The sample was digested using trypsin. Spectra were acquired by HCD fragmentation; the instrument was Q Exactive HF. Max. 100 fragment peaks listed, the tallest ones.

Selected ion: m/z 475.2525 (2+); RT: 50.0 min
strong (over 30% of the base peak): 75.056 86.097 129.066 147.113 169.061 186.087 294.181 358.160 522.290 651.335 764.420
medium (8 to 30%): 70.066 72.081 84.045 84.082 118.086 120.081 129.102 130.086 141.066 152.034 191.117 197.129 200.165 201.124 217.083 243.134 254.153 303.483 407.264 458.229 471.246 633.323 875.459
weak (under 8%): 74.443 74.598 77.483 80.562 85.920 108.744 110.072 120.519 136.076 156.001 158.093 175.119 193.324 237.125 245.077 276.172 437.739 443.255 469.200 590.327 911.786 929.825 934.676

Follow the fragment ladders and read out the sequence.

With m/z 475.2525 and charge 2+, the precursor has a neutral mass of 948.490 Da.

With water plus a proton (19.018) as the starting point, the y ladder from the C-terminus reads:
y1 147.113: +128.095 = K
y2 294.181: +147.068 = F
y3 407.264: +113.083 = L/I
y4 522.290: +115.026 = D
y5 651.335: +129.045 = E
y6 764.420: +113.085 = L/I
Step from the final y ion to the whole peptide (MH+): 185.08 = perhaps A + N, or G + Q (order unknown)

That gives {185.08}LEDLFK; these steps do not settle the rest. Each L may be isoleucine.

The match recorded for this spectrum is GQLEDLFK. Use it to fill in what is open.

185.08 Da is GQ, whose residues add up to 185.080.
Total: 948.492 Da calculated, 948.490 Da from the precursor.

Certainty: secure, 99%
Labelled peaks: Imm-E-H2O (84.045) | Imm-K-NH3 (84.082) | Imm-L/I (86.097) | Imm-F (120.081) | y1-H2O (129.102) | y1-NH3 (130.086) | y1 (147.113) | a2 (158.093) | b2-NH3 (169.061) | b2 (186.087) | internal-ED-CO (217.083) | internal-LE (243.134) | internal-ED (245.077) | y2-H2O (276.172) | y2 (294.181) | internal-LED (358.160) | y3 (407.264) | y7-H2O(2+) (437.739) | internal-LEDL (471.246) | y4 (522.290) | y5-H2O (633.323) | y5 (651.335) | y6 (764.420) | y7-NH3 (875.459)